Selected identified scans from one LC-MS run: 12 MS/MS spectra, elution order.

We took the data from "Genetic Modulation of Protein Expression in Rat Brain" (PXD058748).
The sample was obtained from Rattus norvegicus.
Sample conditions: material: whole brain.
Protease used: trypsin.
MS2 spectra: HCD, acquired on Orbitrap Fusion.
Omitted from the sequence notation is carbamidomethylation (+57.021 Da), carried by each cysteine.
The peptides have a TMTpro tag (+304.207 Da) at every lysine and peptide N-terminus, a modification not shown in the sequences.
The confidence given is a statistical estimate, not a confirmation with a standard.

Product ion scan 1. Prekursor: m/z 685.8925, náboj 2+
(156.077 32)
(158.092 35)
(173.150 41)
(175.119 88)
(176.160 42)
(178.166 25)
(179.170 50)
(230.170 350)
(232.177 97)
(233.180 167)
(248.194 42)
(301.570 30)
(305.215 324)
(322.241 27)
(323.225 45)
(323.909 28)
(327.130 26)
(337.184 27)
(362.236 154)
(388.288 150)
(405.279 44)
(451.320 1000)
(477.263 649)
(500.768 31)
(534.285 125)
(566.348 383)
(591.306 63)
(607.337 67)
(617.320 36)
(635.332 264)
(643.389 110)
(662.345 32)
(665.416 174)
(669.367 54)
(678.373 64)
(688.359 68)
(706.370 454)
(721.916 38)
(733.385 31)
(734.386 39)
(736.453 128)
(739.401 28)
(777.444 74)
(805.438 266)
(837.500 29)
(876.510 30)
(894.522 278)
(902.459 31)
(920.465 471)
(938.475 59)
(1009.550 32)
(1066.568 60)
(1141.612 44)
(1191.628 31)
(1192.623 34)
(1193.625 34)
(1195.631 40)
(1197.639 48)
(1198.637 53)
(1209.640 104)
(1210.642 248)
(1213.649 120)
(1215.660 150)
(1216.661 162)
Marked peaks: {"y1": 451.320, "y2": 566.348, "y3": 665.416, "y4": 736.453, "y5": 837.500, "y6": 894.522, "y7": 1009.550, "b1": 362.236, "b2": 477.263, "b3": 534.285, "b4": 635.332, "b5": 706.370, "b6": 805.438, "b7": 920.465, "y6-H2O": 876.510, "b4-H2O": 617.320, "b5-H2O": 688.359, "b7-H2O": 902.459, "a4": 607.337, "a5": 678.373, "a6": 777.444, "whole tag": 305.215}
Candidate: GDGTAVDK
Est. probability: 0.99
Alternatives: none found
Theoretical neutral mass: 1369.7698 Da
Precursor mass error: +0.4 ppm
Share of listed intensity explained: 63%

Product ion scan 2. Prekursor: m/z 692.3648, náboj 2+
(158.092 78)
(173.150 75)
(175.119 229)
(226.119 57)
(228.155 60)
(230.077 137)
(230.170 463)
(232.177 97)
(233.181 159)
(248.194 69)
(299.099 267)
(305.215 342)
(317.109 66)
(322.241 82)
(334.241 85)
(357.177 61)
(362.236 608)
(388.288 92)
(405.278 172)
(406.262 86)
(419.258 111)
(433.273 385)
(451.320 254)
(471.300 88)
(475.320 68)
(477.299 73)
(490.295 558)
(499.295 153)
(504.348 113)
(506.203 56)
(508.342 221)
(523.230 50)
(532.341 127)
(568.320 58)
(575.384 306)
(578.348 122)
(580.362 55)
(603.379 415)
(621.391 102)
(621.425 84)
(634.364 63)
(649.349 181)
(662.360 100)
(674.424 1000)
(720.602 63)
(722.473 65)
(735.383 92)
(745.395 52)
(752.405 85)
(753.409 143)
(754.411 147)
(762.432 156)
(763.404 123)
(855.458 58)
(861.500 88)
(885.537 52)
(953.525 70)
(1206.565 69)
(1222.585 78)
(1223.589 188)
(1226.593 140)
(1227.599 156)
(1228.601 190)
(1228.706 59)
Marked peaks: {"y1": 175.119, "y4": 523.230, "y6": 735.383, "b1": 406.262, "b3": 649.349, "b4": 762.432, "b5": 861.500, "y1-NH3": 158.092, "y4-NH3": 506.203, "whole tag": 305.215}
Candidate: TNELVCTSR
Est. probability: 0.90
Alternatives: none found
Theoretical neutral mass: 1382.7149 Da
Precursor mass error: +0.1 ppm
Share of listed intensity explained: 13%

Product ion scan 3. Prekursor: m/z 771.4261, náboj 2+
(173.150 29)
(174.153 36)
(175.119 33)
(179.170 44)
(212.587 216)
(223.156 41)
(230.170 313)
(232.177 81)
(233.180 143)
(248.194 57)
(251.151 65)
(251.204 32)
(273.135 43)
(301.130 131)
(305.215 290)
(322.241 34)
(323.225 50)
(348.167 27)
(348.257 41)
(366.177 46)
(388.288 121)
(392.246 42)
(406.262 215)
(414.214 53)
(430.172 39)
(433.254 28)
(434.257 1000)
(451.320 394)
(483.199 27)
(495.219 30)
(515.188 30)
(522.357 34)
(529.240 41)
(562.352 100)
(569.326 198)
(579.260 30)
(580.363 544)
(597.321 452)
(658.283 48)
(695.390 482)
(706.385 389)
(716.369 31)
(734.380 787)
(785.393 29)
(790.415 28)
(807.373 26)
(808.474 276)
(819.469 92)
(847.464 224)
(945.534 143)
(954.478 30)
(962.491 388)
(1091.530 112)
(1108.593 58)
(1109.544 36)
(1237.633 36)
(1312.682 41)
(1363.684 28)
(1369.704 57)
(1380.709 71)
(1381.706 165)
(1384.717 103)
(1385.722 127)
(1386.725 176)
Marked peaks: {"y1": 451.320, "y2": 580.363, "y3": 695.390, "y4": 808.474, "y5": 945.534, "y6": 1108.593, "b1": 434.257, "b2": 597.321, "b3": 734.380, "b4": 847.464, "b5": 962.491, "b6": 1091.530, "y2-H2O": 562.352, "b3-H2O": 716.369, "a1": 406.262, "a2": 569.326, "a3": 706.385, "a4": 819.469, "int. HI-CO": 223.156, "int. HI": 251.151, "int. YH-CO": 273.135, "int. YH": 301.130, "int. HID": 366.177, "int. YHI": 414.214, "int. HIDE": 495.219, "int. YHID": 529.240, "whole tag": 305.215}
Candidate: EYHIDEK
Est. probability: 0.99
Alternatives: none found
Theoretical neutral mass: 1540.8383 Da
Precursor mass error: -0.4 ppm
Share of listed intensity explained: 73%

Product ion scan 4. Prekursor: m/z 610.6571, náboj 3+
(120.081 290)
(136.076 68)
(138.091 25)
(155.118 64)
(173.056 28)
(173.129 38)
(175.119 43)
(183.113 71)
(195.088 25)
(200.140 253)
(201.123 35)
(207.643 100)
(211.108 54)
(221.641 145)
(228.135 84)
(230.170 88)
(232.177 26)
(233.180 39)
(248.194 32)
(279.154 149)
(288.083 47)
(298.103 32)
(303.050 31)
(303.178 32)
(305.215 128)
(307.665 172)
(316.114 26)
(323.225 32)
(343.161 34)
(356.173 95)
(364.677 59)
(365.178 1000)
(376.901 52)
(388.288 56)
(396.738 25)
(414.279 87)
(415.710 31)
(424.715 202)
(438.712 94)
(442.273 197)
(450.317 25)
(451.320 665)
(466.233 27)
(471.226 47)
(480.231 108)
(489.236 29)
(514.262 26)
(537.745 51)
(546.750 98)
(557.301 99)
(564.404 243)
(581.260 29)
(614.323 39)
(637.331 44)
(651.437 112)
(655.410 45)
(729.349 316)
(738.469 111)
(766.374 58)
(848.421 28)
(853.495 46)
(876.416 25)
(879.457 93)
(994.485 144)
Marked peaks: {"y1": 451.320, "y2": 564.404, "y3": 651.437, "y4": 738.469, "y5": 853.495, "y9 2+": 637.331, "b1": 442.273, "b1 2+": 221.641, "b2": 557.301, "b2 2+": 279.154, "b3": 614.323, "b3 2+": 307.665, "b4": 729.349, "b4 2+": 365.178, "b5": 876.416, "b5 2+": 438.712, "b6 2+": 489.236, "b7 2+": 546.750, "b4-H2O 2+": 356.173, "b6-H2O 2+": 480.231, "b7-H2O 2+": 537.745, "b8-H2O 2+": 581.260, "a1": 414.279, "a5": 848.421, "int. DG": 173.056, "int. SL-CO": 173.129, "int. SL-H2O": 183.113, "int. SL": 201.123, "int. DGD": 288.083, "imm. F": 120.081, "whole tag": 305.215}
Candidate: HDGDFTDSSLK
Est. probability: 0.99
Alternatives: none found
Theoretical neutral mass: 1828.9452 Da
Precursor mass error: +2.3 ppm
Share of listed intensity explained: 70%

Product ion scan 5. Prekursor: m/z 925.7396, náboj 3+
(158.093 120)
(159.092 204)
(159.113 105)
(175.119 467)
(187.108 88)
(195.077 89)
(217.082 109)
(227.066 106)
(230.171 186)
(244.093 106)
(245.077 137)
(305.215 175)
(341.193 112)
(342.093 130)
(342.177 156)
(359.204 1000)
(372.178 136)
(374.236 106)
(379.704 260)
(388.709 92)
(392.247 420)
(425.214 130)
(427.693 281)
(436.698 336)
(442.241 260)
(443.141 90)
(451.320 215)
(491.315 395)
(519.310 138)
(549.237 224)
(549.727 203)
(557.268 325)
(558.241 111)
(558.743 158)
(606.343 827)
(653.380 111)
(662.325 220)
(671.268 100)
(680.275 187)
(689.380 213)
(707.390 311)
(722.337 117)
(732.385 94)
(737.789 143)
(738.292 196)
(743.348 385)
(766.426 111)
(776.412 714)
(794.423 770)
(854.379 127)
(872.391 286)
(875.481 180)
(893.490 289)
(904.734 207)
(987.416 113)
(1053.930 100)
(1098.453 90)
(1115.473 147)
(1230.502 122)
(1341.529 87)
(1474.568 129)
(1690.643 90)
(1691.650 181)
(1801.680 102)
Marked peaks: {"y1": 175.119, "y3": 359.204, "b1": 392.247, "b2": 491.315, "b3": 606.343, "b4": 707.390, "b5": 794.423, "b6": 893.490, "y1-NH3": 158.093, "y3-H2O": 341.193, "y3-NH3": 342.177, "y4-CH4SO": 442.241, "y5-CH4SO": 557.268, "y6-CH4SO": 743.348, "y7-CH4SO": 872.391, "y8-CH4SO": 987.416, "y9-CH4SO": 1115.473, "y10-CH4SO": 1230.502, "y12-CH4SO": 1474.568, "y14-CH4SO": 1690.643, "b4-H2O": 689.380, "b5-H2O": 776.412, "b6-H2O": 875.481, "a5": 766.426, "int. SV-CO": 159.113, "int. SV": 187.108, "int. DT": 217.082, "int. DE-H2O": 227.066, "int. DQ": 244.093, "int. DE": 245.077, "imm. W": 159.092, "whole tag": 305.215, "y14-CH4SO 13C": 1691.650}
Candidate: SVDTSVQTDDEDQDEWDM[+15.9949]PSR
Est. probability: 0.90
Alternatives: none found
Theoretical neutral mass: 2774.1786 Da
Precursor mass error: +6.6 ppm
Share of listed intensity explained: 66%

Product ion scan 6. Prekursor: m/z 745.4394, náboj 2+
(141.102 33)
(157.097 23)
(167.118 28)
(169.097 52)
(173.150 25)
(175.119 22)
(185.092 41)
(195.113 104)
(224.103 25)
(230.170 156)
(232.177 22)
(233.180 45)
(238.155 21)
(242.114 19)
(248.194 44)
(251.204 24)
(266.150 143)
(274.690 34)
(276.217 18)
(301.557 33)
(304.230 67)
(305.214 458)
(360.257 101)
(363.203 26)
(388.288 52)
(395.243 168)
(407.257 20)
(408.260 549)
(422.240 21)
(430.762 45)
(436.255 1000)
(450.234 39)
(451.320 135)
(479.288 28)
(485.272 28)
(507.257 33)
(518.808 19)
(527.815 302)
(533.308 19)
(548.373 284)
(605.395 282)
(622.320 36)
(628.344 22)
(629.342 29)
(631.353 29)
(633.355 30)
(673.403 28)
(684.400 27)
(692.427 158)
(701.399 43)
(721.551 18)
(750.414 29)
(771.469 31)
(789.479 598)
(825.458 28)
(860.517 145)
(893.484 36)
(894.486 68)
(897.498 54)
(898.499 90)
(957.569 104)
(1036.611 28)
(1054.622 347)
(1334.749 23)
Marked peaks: {"y1": 451.320, "y2": 548.373, "y3": 605.395, "y4": 692.427, "y5": 789.479, "y5 2+": 395.243, "y6": 860.517, "y6 2+": 430.762, "y7": 957.569, "y7 2+": 479.288, "y8": 1054.622, "y8 2+": 527.815, "b1": 436.255, "b2": 533.308, "b4": 701.399, "y5-H2O": 771.469, "y8-H2O": 1036.611, "y8-H2O 2+": 518.808, "a1": 408.260, "a4": 673.403, "int. PA-CO": 141.102, "int. PS-CO": 157.097, "int. PP-CO": 167.118, "int. PA": 169.097, "int. PS": 185.092, "int. PP": 195.113, "int. PSG-H2O": 224.103, "int. PSG": 242.114, "int. PPA": 266.150, "int. PPAP": 363.203, "int. PPAPS": 450.234, "int. PPAPSG": 507.257, "whole tag": 305.214}
Candidate: MPPAPSGPK
Est. probability: 0.99
Alternatives: none found
Theoretical neutral mass: 1488.8620 Da
Precursor mass error: +1.5 ppm
Share of listed intensity explained: 81%

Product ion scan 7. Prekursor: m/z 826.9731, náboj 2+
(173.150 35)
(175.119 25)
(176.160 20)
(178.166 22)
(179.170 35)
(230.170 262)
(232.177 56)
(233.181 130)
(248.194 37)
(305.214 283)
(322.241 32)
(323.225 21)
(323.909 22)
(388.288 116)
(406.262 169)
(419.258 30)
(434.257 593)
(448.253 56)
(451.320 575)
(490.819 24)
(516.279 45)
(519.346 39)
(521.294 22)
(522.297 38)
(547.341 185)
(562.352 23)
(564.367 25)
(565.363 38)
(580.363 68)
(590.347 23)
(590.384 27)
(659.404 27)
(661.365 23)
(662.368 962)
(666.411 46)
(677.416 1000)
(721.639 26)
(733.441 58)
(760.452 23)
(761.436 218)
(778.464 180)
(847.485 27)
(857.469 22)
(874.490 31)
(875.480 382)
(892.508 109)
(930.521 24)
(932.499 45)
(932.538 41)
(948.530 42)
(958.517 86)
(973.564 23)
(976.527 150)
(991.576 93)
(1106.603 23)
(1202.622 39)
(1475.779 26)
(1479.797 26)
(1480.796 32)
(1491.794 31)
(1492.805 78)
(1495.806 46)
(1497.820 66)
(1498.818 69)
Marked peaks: {"y1": 451.320, "y2": 580.363, "y3": 677.416, "y4": 778.464, "y5": 892.508, "y6": 991.576, "y7": 1106.603, "b1": 434.257, "b2": 547.341, "b3": 662.368, "b4": 761.436, "b5": 875.480, "b6": 976.527, "b8": 1202.622, "y2-H2O": 562.352, "y3-H2O": 659.404, "y4-H2O": 760.452, "y5-H2O": 874.490, "y6-H2O": 973.564, "b5-H2O": 857.469, "b6-H2O": 958.517, "a1": 406.262, "a2": 519.346, "a4": 733.441, "a5": 847.485, "a6": 948.530, "whole tag": 305.214}
Candidate: ELDVNTPEK
Est. probability: 0.99
Alternatives: none found
Theoretical neutral mass: 1651.9278 Da
Precursor mass error: +2.3 ppm
Share of listed intensity explained: 76%

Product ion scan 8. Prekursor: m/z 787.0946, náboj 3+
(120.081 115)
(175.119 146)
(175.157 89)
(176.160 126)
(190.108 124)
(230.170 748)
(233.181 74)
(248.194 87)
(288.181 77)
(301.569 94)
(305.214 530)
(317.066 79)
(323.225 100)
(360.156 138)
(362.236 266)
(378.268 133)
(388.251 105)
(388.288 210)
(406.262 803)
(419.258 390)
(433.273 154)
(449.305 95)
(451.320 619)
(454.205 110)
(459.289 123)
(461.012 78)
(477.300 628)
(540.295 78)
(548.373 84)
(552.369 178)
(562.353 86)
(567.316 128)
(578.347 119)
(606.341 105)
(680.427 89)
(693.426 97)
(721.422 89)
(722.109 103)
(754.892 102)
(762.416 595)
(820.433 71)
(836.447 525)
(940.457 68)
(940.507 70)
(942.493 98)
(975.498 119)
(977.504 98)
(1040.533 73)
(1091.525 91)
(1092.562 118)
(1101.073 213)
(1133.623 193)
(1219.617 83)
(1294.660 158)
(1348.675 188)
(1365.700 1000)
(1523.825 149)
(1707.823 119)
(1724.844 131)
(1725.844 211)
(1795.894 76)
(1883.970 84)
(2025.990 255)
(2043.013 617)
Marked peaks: {"y1": 451.320, "y2": 552.369, "y3": 680.427, "y7": 1133.623, "y7 2+": 567.316, "y10": 1523.825, "y10 2+": 762.416, "y14 2+": 977.504, "b1": 406.262, "b2": 477.300, "b4": 721.422, "b5": 836.447, "b7 2+": 540.295, "b2-H2O": 459.289, "a1": 378.268, "a2": 449.305, "a4": 693.426, "int. PFD": 360.156, "int. PNQN": 454.205, "imm. F": 120.081, "whole tag": 305.214}
Candidate: TAPFDSRFPNQNQTK
Est. probability: 0.99
Alternatives: none found
Theoretical neutral mass: 2358.2577 Da
Precursor mass error: +1.8 ppm
Share of listed intensity explained: 43%

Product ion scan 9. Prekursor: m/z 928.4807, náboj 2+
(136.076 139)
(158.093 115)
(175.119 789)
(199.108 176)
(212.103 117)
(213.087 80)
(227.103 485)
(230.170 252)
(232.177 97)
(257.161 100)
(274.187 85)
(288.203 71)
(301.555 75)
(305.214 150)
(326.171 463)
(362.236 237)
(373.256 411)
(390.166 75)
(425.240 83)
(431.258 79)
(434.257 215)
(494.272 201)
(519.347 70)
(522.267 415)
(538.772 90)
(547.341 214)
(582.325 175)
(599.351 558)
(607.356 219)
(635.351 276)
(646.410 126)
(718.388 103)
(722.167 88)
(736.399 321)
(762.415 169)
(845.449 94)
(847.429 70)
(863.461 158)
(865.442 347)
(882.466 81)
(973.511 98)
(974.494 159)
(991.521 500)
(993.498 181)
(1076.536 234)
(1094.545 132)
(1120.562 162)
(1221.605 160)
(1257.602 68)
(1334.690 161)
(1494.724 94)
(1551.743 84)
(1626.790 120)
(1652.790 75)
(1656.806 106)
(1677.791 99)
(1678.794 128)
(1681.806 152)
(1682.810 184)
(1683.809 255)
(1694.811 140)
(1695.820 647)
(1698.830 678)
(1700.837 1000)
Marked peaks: {"y1": 175.119, "y2": 274.187, "y3": 373.256, "y5": 599.351, "y6": 762.415, "y7": 863.461, "y8": 991.521, "y9": 1120.562, "y10": 1221.605, "y11": 1334.690, "y12": 1494.724, "b1": 362.236, "b2": 522.267, "b3": 635.351, "b4": 736.399, "b5": 865.442, "b6": 993.498, "b7": 1094.545, "b8": 1257.602, "y1-NH3": 158.093, "y2-NH3": 257.161, "y5-NH3": 582.325, "y7-H2O": 845.449, "y8-H2O": 973.511, "y8-NH3": 974.494, "b4-H2O": 718.388, "b5-H2O": 847.429, "b7-H2O": 1076.536, "a2": 494.272, "a3": 607.356, "int. PE-CO": 199.108, "int. PE": 227.103, "int. PEV": 326.171, "int. YPE": 390.166, "int. PEVV": 425.240, "imm. Y": 136.076, "whole tag": 305.214}
Candidate: GCLTEQTYPEVVR
Est. probability: 0.99
Alternatives: none found
Theoretical neutral mass: 1854.9470 Da
Precursor mass error: -0.1 ppm
Share of listed intensity explained: 61%

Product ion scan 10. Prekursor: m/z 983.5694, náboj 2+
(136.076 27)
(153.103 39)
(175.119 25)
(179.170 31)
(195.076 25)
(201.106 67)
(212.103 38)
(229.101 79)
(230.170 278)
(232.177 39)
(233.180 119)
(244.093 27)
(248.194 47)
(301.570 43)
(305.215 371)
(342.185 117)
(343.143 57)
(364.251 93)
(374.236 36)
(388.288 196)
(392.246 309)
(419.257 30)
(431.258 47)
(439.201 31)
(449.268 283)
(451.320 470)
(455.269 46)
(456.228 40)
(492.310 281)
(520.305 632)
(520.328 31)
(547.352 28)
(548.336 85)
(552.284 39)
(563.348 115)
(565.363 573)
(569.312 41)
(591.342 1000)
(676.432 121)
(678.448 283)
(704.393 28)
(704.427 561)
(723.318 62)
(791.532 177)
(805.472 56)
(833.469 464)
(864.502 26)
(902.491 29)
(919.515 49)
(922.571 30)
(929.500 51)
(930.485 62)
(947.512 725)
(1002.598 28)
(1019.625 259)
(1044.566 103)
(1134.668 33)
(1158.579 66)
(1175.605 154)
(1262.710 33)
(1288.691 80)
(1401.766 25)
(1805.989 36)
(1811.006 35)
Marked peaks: {"y1": 451.320, "y2": 565.363, "y3": 678.448, "y4": 791.532, "y5": 922.571, "y6": 1019.625, "y8": 1262.710, "b1": 392.246, "b2": 449.268, "b3": 520.305, "b4": 591.342, "b5": 704.427, "b6": 833.469, "b7": 947.512, "b8": 1044.566, "b9": 1175.605, "b10": 1288.691, "b11": 1401.766, "y2-H2O": 547.352, "y2-NH3": 548.336, "y6-NH3": 1002.598, "b2-H2O": 431.258, "b7-H2O": 929.500, "b7-NH3": 930.485, "b9-NH3": 1158.579, "a1": 364.251, "a3": 492.310, "a4": 563.348, "a5": 676.432, "a6": 805.472, "a7": 919.515, "int. PM-CO": 201.106, "int. NP": 212.103, "int. PM": 229.101, "int. EN": 244.093, "int. PML": 342.185, "int. NPM": 343.143, "int. PMLL": 455.269, "int. NPML": 456.228, "int. PMLLN": 569.312, "whole tag": 305.215}
Candidate: SGAALENPMLLNK
Est. probability: 0.99
Alternatives: none found
Theoretical neutral mass: 1965.1214 Da
Precursor mass error: +1.4 ppm
Share of listed intensity explained: 86%

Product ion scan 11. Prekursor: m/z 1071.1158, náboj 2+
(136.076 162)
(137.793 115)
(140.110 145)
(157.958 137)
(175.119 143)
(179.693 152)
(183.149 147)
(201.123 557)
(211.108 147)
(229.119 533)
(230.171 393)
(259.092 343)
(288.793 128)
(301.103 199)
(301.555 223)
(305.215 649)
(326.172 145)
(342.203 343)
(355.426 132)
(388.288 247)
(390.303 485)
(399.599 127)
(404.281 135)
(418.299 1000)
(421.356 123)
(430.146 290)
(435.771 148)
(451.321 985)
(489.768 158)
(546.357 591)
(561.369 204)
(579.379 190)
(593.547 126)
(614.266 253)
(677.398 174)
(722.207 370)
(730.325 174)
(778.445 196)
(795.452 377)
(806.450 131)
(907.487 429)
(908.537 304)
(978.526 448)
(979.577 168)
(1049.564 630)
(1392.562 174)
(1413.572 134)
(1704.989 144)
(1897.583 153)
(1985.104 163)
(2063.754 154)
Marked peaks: {"y1": 451.321, "y2": 579.379, "y4": 795.452, "y5": 908.537, "y6": 979.577, "b1": 418.299, "b2": 546.357, "b3": 677.398, "b4": 778.445, "b5": 907.487, "b6": 978.526, "b7": 1049.564, "y2-H2O": 561.369, "a1": 390.303, "int. LS": 201.123, "whole tag": 305.215}
Candidate: LQMTEAALALSEQK
Est. probability: 0.99
Alternatives: none found
Theoretical neutral mass: 2140.2059 Da
Precursor mass error: +5.2 ppm
Share of listed intensity explained: 52%

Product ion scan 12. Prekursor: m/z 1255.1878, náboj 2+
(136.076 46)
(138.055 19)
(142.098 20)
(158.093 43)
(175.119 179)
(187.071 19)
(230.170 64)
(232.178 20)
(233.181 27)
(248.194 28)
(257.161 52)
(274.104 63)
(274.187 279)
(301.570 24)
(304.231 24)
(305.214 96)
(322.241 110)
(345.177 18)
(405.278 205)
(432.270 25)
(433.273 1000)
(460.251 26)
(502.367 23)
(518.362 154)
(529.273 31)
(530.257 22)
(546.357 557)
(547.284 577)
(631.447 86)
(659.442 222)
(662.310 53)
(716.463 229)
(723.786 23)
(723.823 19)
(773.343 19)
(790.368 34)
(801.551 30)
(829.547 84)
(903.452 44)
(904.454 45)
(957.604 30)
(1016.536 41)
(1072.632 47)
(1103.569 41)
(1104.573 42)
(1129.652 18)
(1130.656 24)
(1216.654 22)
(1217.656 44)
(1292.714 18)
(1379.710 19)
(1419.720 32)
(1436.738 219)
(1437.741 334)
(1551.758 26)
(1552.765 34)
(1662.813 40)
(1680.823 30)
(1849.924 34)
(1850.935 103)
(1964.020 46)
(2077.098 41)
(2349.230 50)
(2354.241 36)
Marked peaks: {"y1": 175.119, "y2": 274.187, "y12": 1379.710, "y16": 1850.935, "y17": 1964.020, "y18": 2077.098, "b1": 433.273, "b2": 546.357, "b3": 659.442, "b7": 1130.656, "y1-NH3": 158.093, "y2-NH3": 257.161, "a1": 405.278, "a2": 518.362, "a3": 631.447, "imm. Y": 136.076, "whole tag": 305.214}
Candidate: QLLM[+15.9949]VPQEYTVNDSILAVR
Est. probability: 0.90
Alternatives: none found
Theoretical neutral mass: 2508.3583 Da
Precursor mass error: +1.1 ppm
Share of listed intensity explained: 52%